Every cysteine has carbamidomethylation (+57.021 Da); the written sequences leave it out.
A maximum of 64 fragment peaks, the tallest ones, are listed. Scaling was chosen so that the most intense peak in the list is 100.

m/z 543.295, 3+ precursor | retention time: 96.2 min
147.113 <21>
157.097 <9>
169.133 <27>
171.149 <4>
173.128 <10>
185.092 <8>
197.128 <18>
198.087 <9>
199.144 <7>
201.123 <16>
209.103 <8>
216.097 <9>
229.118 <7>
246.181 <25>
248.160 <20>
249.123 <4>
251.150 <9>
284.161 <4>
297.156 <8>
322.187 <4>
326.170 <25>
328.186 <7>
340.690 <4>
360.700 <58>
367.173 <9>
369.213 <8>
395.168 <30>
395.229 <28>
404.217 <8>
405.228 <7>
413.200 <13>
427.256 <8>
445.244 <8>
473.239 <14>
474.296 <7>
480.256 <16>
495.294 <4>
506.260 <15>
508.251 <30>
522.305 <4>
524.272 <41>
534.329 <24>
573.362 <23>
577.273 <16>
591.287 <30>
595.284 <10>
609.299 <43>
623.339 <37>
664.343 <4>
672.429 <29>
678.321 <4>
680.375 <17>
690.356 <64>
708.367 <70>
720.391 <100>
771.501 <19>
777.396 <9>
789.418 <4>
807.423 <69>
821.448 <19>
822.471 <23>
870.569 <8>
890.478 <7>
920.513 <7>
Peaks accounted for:
147.113 → y1 +K
248.160 → y2 +T
395.229 → y3 +F
524.272 → y4 +E
623.339 → y5 +V
720.391 → y6 +P
360.700 → y6^2+
807.423 → y7 +S
404.217 → y7^2+
920.513 → y8 +I
395.168 → b4
198.087 → b4^2+
508.251 → b5 +I
609.299 → b6 +T
708.367 → b7 +V
821.448 → b8 +I
506.260 → y4-H2O
789.418 → y7-H2O
591.287 → b6-H2O
690.356 → b7-H2O
890.478 → b9-H2O
367.173 → a4
480.256 → a5
680.375 → a7
157.097 → internal-SP-CO
169.133 → internal-PV-CO
173.128 → internal-TV-CO
185.092 → internal-SP
197.128 → internal-PV
201.123 → internal-TV
209.103 → internal-AH
229.118 → internal-VE
249.123 → internal-FT
251.150 → internal-HI
284.161 → internal-SPV
322.187 → internal-AHI
326.170 → internal-PVE
413.200 → internal-SPVE
473.239 → internal-PVEF
First choice: GEAHITVISPVEFTK, 99%
Mods: none
Formula: C74H118N18O23
Calculated monoisotopic mass: 1626.8617 Da
Share of listed intensity explained: 77%
Protein: Swiss Army Knife 2H phosphoesterase domain-containing protein (B9G79_08870, A0A1Z3N891)
Residues: 83-97

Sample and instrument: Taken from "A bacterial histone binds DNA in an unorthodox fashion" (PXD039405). Recorded for this sample: organism: Bdellovibrio bacteriovorus; material: cells; extract: whole cell extract; method: Q Exactive, HCD, 120 min gradient. Digest: trypsin. Fragmentation was carried out by HCD.